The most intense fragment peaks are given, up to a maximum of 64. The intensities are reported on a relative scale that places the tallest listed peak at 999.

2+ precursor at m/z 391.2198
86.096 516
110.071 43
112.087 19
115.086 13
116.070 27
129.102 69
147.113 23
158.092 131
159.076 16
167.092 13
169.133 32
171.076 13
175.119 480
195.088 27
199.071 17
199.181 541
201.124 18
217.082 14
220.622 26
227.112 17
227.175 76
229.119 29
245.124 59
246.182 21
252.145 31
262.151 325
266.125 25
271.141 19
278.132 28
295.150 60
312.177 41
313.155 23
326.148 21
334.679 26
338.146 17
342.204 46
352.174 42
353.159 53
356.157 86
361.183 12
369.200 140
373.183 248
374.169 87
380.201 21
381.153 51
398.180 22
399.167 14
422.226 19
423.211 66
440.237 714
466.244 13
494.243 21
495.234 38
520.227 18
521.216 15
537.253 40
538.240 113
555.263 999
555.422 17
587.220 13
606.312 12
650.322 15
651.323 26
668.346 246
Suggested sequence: LLDAGHR, probability 0.99
Modified residues: none
Elemental formula: C33H56N12O10
Share of listed intensity explained: 76%
Bonds covered: 6 of 6
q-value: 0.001
Source protein: Uncharacterized protein (I4F81_009581, A0ACC3CAQ7)
Protein positions: 262-268
Measured neutral mass: 780.425 Da
Order taken from the database: none
What each peak is:
86.096 516 imm(L/I)
110.071 43 imm(H)
112.087 19 imm(R-NH3)
115.086 13 ?
116.070 27 ?
129.102 69 ?
147.113 23 ?
158.092 131 y1-NH3
159.076 16 ?
167.092 13 internal GH-CO
169.133 32 ?
171.076 13 ?
175.119 480 y1
195.088 27 internal GH
199.071 17 ?
199.181 541 a2
201.124 18 internal LD-CO
217.082 14 ?
220.622 26 y4²⁺
227.112 17 ?
227.175 76 b2
229.119 29 internal LD
245.124 59 ?
246.182 21 ?
252.145 31 ?
262.151 325 ?
266.125 25 internal AGH
271.141 19 ?
278.132 28 y5²⁺
295.150 60 y2-NH3
312.177 41 y2
313.155 23 ?
326.148 21 ?
334.679 26 y6²⁺
338.146 17 ?
342.204 46 b3
352.174 42 y3-NH3
353.159 53 ?
356.157 86 ?
361.183 12 ?
369.200 140 y3
373.183 248 ?
374.169 87 ?
380.201 21 ?
381.153 51 internal DAGH
398.180 22 ?
399.167 14 ?
422.226 19 y4-H2O
423.211 66 y4-NH3
440.237 714 y4
466.244 13 ?
494.243 21 ?
495.234 38 ?
520.227 18 ?
521.216 15 ?
537.253 40 y5-H2O
538.240 113 y5-NH3
555.263 999 y5
555.422 17 ?
587.220 13 ?
606.312 12 ?
650.322 15 ?
651.323 26 y6-NH3
668.346 246 y6

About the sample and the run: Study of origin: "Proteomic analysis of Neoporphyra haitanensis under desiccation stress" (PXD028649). The sample derives from Pyropia haitanensis. Recorded for this sample: material: thalli; treatment: desiccation to 5% relative water content. For digestion, trypsin was used. Precursors were fragmented using HCD; instrument: Orbitrap Fusion Lumos.